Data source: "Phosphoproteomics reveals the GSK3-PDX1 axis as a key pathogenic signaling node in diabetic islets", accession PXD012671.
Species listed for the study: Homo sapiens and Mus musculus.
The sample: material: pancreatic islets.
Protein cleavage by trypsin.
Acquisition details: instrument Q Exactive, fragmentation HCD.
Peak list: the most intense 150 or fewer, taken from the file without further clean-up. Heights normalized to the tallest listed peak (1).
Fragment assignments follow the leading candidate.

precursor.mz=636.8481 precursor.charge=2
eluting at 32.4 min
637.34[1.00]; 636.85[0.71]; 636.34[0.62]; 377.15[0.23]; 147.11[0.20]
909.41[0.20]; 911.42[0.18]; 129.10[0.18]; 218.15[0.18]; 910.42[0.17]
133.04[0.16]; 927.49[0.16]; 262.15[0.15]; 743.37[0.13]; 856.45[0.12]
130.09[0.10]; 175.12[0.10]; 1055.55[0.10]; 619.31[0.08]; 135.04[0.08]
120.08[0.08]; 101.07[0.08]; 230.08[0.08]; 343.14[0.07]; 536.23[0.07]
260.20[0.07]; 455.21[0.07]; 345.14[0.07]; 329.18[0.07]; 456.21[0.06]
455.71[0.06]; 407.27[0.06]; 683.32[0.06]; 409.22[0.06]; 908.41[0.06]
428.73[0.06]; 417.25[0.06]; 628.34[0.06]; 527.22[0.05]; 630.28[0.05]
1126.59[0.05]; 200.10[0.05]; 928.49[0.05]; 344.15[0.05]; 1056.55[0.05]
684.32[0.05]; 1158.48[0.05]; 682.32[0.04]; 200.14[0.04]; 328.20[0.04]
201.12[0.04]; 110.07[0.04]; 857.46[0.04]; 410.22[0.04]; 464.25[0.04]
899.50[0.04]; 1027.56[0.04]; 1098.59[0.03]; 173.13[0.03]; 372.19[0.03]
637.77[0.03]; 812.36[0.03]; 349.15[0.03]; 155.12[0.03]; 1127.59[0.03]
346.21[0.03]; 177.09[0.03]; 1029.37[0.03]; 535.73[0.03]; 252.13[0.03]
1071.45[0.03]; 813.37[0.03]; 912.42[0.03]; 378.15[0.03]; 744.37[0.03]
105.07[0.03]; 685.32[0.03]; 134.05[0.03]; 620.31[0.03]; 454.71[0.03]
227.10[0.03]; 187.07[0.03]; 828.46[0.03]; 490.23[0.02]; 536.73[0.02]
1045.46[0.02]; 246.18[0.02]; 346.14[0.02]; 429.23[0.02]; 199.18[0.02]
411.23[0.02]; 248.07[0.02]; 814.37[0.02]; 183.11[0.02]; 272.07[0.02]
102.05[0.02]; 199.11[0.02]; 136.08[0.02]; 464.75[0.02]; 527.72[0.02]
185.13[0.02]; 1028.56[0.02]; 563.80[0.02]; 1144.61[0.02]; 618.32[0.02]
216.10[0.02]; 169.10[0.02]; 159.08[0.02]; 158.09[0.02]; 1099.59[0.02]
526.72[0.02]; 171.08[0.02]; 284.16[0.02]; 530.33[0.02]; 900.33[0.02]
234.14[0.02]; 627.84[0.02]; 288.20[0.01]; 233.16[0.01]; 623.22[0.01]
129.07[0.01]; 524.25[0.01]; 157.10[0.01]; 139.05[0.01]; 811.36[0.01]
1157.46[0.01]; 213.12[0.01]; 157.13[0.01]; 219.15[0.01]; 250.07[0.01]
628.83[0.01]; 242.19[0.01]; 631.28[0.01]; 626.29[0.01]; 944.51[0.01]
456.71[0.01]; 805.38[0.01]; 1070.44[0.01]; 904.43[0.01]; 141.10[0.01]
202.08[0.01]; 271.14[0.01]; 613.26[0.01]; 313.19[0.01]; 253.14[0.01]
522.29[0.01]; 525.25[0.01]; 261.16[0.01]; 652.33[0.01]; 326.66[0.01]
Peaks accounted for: y1 +K at 147.11, y2 +A at 218.15, y3 +Q at 346.21, y4 +A at 417.25, y5 +L at 530.33, b1 +[Carbamidomethyl]-A at 129.07, b2 +S at 216.10, b5 +REE at 630.28, b6 +I at 743.37, b6 2+ at 372.19, b7 +L at 856.45, b7 2+ at 428.73, b8 +A at 927.49, b8 2+ at 464.25, b9 +Q at 1055.55, b10 +A at 1126.59, b10 2+ at 563.80, y1-H2O at 129.10, y1-NH3 at 130.09, y2-H2O at 200.14, y2-NH3 at 201.12, y3-H2O at 328.20, y3-NH3 at 329.18, b5-NH3 at 613.26, a1 at 101.07, a7 at 828.46, a8 at 899.50, a9 at 1027.56, a10 at 1098.59, p-H2O 2+ at 627.84, p-NH3 2+ at 628.34, p 2+ at 636.85, internal AQA at 271.14, internal LAQ at 313.19, imm E at 102.05, y2 iso1 at 219.15, b7 2+ iso1 at 429.23, b8 2+ iso1 at 464.75, b5 iso1 at 631.28, b6 iso1 at 744.37, b7 iso1 at 857.46, b8 iso1 at 928.49, a9 iso1 at 1028.56, b9 iso1 at 1056.55, a10 iso1 at 1099.59, b10 iso1 at 1127.59
Candidates:
1. [Carbamidomethyl]-ASREEILAQAK [tentative]
2. ASRE[Carbamidomethyl]EILAQAK [speculative]
3. ASREE[Carbamidomethyl]ILAQAK [speculative]
The site of the modification is ambiguous.